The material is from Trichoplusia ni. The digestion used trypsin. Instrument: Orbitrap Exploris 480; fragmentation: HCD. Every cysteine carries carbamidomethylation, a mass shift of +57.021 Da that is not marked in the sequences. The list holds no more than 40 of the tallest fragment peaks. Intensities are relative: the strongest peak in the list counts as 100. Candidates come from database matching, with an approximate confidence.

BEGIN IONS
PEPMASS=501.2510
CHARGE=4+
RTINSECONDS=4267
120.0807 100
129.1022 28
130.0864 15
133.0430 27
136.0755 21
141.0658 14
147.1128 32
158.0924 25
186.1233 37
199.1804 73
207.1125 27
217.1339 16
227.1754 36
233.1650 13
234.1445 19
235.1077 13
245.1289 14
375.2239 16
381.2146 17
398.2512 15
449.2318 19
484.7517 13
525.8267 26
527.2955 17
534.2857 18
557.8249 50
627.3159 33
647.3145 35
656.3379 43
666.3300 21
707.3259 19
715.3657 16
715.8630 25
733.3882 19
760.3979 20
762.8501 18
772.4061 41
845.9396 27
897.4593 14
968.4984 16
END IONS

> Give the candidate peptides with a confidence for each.
  LLFSQCGEVAHIHEFSK (0.99)

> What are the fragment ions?
120.0807 → F immonium
199.1804 → a2
227.1754 → b2
647.3145 → y5
627.3159 → y11²⁺
147.1128 → y1
129.1022 → y1-H2O
133.0430 → C(cam) immonium
207.1125 → internal FS-CO
760.3979 → y6
449.2318 → y7²⁺
234.1445 → y2
707.3259 → y12²⁺
534.2857 → y9²⁺
762.8501 → y13-NH3²⁺
381.2146 → y3
968.4984 → y8
130.0864 → y1-NH3
897.4593 → y7
235.1077 → internal FS
484.7517 → y8²⁺

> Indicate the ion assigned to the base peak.
At m/z 120.0807 the ion is F immonium, which denotes the immonium ion of phenylalanine.

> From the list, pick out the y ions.
y1, y2, y3, y5, y6, y7, y8, y9, y11 and y12.